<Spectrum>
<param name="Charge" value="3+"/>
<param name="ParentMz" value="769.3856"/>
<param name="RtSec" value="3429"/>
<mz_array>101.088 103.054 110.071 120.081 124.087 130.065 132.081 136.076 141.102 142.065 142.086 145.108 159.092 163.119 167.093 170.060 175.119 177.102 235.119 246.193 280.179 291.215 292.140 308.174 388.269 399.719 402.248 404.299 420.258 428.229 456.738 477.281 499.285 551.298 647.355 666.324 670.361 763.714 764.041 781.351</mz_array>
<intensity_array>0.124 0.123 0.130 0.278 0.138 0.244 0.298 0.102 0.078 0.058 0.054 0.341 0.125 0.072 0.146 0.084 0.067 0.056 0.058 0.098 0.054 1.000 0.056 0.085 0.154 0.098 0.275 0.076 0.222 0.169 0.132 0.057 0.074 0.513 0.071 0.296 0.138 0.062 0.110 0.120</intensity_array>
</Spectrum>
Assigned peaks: imm H at 110.071 | imm Y at 136.076 | cleaved tag at 145.108 | imm W at 159.092 | a1 at 280.179 | y1 at 291.215 | b1 at 308.174 | y2-18 at 402.248 | y2 at 420.258 | y3 at 551.298 | b4 at 647.355 | y4 at 666.324 | b10^2 at 670.361 | precursor-17^3 at 763.714 | y5 at 781.351
Interpretation: [iTRAQ4plex]-YPIEH[Carbamidomethyl]GIITNWDDMEK[iTRAQ4plex]
Estimated confidence: 65%
Neutral mass: 2305.135 Da

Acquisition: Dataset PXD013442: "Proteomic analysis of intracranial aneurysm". Organism: Homo sapiens. The digestion used trypsin. The peptide ions were fragmented by HCD; the mass spectrometer was LTQ Orbitrap.